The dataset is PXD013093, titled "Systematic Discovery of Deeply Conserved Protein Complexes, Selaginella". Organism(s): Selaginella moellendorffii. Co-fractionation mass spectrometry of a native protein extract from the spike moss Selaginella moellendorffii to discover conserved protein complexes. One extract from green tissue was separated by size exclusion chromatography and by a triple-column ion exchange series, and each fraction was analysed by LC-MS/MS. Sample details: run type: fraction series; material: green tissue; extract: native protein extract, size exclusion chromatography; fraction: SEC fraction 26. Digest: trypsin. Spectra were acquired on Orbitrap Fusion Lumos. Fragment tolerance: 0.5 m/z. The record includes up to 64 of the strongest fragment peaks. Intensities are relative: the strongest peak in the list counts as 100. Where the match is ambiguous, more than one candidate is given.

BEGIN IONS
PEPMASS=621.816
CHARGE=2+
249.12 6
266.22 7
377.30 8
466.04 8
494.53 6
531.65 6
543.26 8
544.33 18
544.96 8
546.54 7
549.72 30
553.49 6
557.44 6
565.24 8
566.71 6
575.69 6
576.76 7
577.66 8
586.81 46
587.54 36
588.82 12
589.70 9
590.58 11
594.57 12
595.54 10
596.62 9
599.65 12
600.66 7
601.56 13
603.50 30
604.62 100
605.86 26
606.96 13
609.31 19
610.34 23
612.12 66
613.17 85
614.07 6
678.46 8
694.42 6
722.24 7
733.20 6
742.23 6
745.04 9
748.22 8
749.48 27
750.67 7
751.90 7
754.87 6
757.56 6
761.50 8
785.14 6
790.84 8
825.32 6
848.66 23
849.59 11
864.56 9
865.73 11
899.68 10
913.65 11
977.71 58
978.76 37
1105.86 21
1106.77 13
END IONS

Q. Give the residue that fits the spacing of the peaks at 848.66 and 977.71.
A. The two peaks differ by 129.05; this matches glutamate (E), residue mass 129.04.

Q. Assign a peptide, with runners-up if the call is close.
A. {"HQEVAEFLGGR": 0.99}

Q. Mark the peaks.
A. 613.17 (p-H2O(2+)), 977.71 (y(9)), 978.76 (y(9) 13C), 549.72 (y(5)), 749.48 (y(7)), 848.66 (y(8)), 1105.86 (y(10)), 1106.77 (y(10) 13C), 849.59 (y(8) 13C), 678.46 (y(6)), 377.30 (b(3)-H2O), 565.24 (b(5)), 750.67 (y(7) 13C), 266.22 (b(2)), 494.53 (b(4)), 694.42 (b(6)), 553.49 (y(10)(2+)), 249.12 (b(2)-NH3)

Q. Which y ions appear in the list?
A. y5, y6, y7, y8, y9 and y10.

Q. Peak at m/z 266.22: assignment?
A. The m/z 266.22 peak is b(2), meaning the first 2 residues (HQ), charge 1+.

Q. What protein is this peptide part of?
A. Damage-control phosphatase ARMT1-like metal-binding domain-containing protein (SELMODRAFT_447908, D8T3E1), residues 344 to 354 (shared; other genes: 1).